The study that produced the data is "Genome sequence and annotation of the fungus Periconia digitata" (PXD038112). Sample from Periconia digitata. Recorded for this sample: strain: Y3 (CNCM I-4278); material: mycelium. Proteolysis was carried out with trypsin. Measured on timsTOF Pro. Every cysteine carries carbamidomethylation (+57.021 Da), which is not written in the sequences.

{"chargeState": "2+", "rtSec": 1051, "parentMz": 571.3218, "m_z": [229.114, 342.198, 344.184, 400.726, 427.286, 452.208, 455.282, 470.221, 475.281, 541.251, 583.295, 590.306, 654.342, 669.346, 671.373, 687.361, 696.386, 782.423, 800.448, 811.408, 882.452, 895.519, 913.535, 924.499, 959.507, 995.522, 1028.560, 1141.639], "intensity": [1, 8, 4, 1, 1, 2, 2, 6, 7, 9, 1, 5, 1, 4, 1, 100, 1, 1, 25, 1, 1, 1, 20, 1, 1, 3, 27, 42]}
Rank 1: IDIIPDKEAK
P(correct): 99%
Molecular formula: C51H88N12O17
Calculated mass: 1140.6390 Da
Backbone bonds with an ion: 8 of 9
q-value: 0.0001
Taxon: Periconia digitata
Observed mass: 1140.629 Da
Order not fixed by the main ion series: K7-E8
Peak annotations: 475.281 y4; 590.306 y5; 687.361 y6; 344.184 y6^2+; 800.448 y7; 400.726 y7^2+; 913.535 y8; 1028.560 y9; 229.114 b2; 342.198 b3; 455.282 b4; 924.499 b8; 995.522 b9; 669.346 y6-H2O; 782.423 y7-H2O; 895.519 y8-H2O; 427.286 a4; 1141.639 prec; 470.221 internal-PDKE